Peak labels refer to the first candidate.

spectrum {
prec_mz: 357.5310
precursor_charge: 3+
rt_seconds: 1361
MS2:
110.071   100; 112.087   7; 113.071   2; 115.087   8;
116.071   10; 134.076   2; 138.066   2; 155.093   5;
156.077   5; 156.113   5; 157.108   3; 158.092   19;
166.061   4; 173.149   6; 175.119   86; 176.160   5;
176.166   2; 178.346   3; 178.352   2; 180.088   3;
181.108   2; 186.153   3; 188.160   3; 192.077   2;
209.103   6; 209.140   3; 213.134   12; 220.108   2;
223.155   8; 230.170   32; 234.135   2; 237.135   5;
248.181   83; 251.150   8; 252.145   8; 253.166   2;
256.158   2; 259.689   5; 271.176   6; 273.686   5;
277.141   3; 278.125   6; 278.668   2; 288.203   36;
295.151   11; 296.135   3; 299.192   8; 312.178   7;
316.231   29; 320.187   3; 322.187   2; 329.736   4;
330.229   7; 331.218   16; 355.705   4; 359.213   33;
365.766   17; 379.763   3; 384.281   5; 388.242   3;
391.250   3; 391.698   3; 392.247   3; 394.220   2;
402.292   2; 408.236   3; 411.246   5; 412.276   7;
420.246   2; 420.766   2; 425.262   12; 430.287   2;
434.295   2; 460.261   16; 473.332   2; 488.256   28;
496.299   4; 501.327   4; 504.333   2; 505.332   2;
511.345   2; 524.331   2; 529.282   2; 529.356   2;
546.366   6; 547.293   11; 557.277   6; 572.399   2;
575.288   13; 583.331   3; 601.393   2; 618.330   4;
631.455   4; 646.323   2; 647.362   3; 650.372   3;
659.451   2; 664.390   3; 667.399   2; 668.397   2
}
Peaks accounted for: y(1) +R = 175.12, y(2) +L = 288.20, y(3) +H = 425.26, y(3)^2 = 213.13, y(4) +A = 496.30, y(5) +S = 583.33, b(1) +[+229.1629]-E = 359.21, b(2) +E = 488.26, b(3) +S = 575.29, b(4) +A = 646.32, y(1)-H2O = 157.11, y(1)-NH3 = 158.09, y(2)-NH3 = 271.18, y(3)-NH3 = 408.24, b(3)-H2O = 557.28, a(1) = 331.22, a(2) = 460.26, a(3) = 547.29, a(4) = 618.33, int. AH-CO = 181.11, int. AH = 209.10, int. HL-CO = 223.16, int. HL = 251.15, int. SAH-H2O = 278.13, int. SAH = 296.14, int. AHL = 322.19, immonium H = 110.07, immonium R-NH3 = 112.09, tag ion = 230.17
Putative IDs: {"[+229.1629]-EESAHLR": 0.99}
Mods: a TMT 6/10/11-plex tag on the N-terminus | Formula: C42[13C]4H76N13[15N]O15 | Calculated mass: 1069.5719 Da | Intensity explained: 57% | Bond coverage: 6 of 6 | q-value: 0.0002 | Source protein: Mitotic spindle assembly checkpoint protein MAD1 (MAD1L1, Q9Y6D9) | Position in protein: 264-270 | Protein's organism: Homo sapiens | Order taken from the database: none

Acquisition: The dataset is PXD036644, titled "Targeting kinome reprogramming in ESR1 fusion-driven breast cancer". The study's record names Homo sapiens and Mus musculus. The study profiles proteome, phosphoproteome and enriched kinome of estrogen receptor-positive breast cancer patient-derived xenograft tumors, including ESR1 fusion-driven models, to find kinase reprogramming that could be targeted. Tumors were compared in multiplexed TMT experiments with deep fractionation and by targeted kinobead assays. The sample: material: patient-derived xenograft tumor; clinical group: ER-positive breast cancer; fraction: 05. The protein sample was treated with trypsin for digestion. How were the spectra acquired? On LTQ Orbitrap, using HCD.